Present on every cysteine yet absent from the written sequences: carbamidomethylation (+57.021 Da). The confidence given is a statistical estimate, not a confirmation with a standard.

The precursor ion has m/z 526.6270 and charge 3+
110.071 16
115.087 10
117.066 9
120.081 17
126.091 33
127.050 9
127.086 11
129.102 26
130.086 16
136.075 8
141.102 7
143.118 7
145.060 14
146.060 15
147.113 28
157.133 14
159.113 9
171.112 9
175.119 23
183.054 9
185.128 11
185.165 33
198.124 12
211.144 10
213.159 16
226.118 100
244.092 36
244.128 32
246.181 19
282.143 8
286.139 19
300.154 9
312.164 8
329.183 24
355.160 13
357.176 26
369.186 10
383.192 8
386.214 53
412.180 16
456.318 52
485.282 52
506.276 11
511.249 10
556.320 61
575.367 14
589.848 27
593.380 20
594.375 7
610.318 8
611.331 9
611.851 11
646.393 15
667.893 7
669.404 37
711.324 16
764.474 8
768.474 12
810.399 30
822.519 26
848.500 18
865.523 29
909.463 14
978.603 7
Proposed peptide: EK(+42.01)PQEGVVLAVGPGR
Confidence in the match: secure
Modified residues: acetylation on K2
Elemental formula: C69H116N20O22
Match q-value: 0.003
Source protein: Co-chaperonin GroES (groES, P0A345)
Protein positions: 40-54
Observed mass: 1576.859 Da
Order not fixed by the main ion series: E1-K2, P3-G6, G12-G14
Peak annotations: imm K(ac)-NH3 at 126.09, imm K(ac) at 143.12, y1 at 175.12, b2-H2O at 282.14, int. EGV at 286.14, b2 at 300.15, y3-NH3 at 312.16, int. PQE at 355.16, y4-NH3 at 369.19, y4 at 386.21, int. PQEG at 412.18, y5 at 485.28, int. PQEGV at 511.25, y6 at 556.32, int. PQEGVV at 610.32, y7 at 669.40, b6 at 711.32, y8 at 768.47, b7 at 810.40, b8 at 909.46

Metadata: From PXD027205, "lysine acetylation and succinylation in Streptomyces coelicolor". Sample: Streptomyces coelicolor. Sample conditions: strain: M145; material: mycelium cells; medium: TSB with 50 mM glucose; time: log phase, 2 days. Digestion: trypsin. Instrument: Q Exactive HF-X; fragmentation: HCD.